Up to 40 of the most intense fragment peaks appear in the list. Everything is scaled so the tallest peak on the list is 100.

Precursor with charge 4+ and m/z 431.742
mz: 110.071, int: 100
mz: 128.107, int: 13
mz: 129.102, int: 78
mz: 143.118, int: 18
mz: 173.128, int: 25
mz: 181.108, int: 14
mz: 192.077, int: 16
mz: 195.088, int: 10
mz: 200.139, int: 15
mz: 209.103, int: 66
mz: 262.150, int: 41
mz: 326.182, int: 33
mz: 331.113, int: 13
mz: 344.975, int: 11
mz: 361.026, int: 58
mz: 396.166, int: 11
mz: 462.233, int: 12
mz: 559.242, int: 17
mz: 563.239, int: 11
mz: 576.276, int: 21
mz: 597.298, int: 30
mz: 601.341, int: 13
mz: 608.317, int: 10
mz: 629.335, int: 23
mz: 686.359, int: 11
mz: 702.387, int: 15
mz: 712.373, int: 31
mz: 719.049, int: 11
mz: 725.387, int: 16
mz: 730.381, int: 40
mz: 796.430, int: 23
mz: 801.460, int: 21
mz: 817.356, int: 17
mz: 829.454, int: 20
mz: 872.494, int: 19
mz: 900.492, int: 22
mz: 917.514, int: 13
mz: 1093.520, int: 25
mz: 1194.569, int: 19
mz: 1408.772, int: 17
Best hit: VGLRSGSATVAKAEAHGL
Est. probability: 0.90
Molecular formula: C73H126N24O24
Calculated monoisotopic mass: 1722.9377 Da
Matched intensity: 33%
Organism: Pseudomonas aeruginosa
Precursor neutral mass: 1722.939 Da
Termini: one end was not made by the enzyme
Ions assigned: 110.07: Imm-H | 129.10: a_2 | 326.18: y_3 | 597.30: y_6 | 796.43: y_8 | 801.46: a_9 | 829.45: b_9 | 725.39: y_7

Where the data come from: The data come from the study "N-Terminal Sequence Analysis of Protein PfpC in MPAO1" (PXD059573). organism=Pseudomonas aeruginosa PAO1. Experimental condition: strain: MPAO1; extract: in-gel protease digest. Protein digestion was performed with chymotrypsin. Measurements were performed with Q Exactive HF as the instrument.